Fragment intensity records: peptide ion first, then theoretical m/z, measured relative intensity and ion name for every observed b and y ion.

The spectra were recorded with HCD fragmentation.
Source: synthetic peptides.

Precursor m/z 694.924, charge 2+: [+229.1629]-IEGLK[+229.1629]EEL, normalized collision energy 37
> [132.102:3] <y1>
> [343.254:74] <b1>
> [459.279:3] <y6^2+>
> [472.297:68] <b2>
> [500.334:38] <b5^2+>
> [523.800:10] <y7^2+>
> [529.318:26] <b3>
> [564.855:60] <b6^2+>
> [629.376:100] <b7^2+>
> [642.402:30] <b4>
> [747.445:30] <y4>
> [860.529:10] <y5>
> [917.551:52] <y6>
> [1046.593:73] <y7>

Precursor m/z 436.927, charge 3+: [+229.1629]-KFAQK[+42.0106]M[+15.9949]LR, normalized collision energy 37
> [175.119:24] <y1>
> [288.203:15] <y2>
> [303.176:3] <y4^2+>
> [367.205:2] <y5^2+>
> [435.238:19] <y3>
> [437.771:1] <b5^2+>
> [505.334:100] <b2>
> [576.371:23] <b3>
> [605.344:22] <y4>
> [704.429:5] <b4>
> [733.403:15] <y5>
> [804.440:6] <y6>

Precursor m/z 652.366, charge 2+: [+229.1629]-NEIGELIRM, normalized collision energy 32
> [150.058:5] <y1>
> [306.159:5] <y2>
> [344.213:16] <b1>
> [419.243:3] <y3>
> [473.256:47] <b2>
> [532.328:39] <y4>
> [577.840:68] <b8^2+>
> [586.340:29] <b3>
> [661.370:3] <y5>
> [718.392:24] <y6>
> [772.404:100] <b5>
> [831.476:34] <y7>
> [885.488:71] <b6>
> [960.518:16] <y8>
> [998.572:26] <b7>

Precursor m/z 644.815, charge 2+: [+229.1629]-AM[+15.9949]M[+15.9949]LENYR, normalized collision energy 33
> [175.119:100] <y1>
> [301.207:69] <b1>
> [338.182:23] <y2>
> [448.243:16] <b2>
> [452.225:97] <y3>
> [595.278:20] <b3>
> [694.352:21] <y5>
> [708.362:15] <b4>
> [837.405:21] <b5>
> [841.387:7] <y6>
> [951.448:15] <b6>
> [988.423:5] <y7>
> [1114.511:7] <b7>

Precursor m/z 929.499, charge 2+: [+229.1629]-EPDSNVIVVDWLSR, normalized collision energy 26
> [175.119:8] <y1>
> [262.151:2] <y2>
> [359.213:100] <b1>
> [375.235:3] <y3>
> [456.266:1] <b2>
> [561.314:85] <y4>
> [571.292:55] <b3>
> [676.341:5] <y5>
> [750.396:6] <y13^2+>
> [772.367:4] <b5>
> [775.410:4] <y6>
> [871.436:8] <b6>
> [874.478:6] <y7>
> [984.520:7] <b7>
> [987.562:5] <y8>
> [1083.588:6] <b8>
> [1086.631:1] <y9>
> [1182.657:4] <b9>
> [1287.706:20] <y11>
> [1297.684:29] <b10>
> [1483.763:1] <b11>
> [1499.785:24] <y13>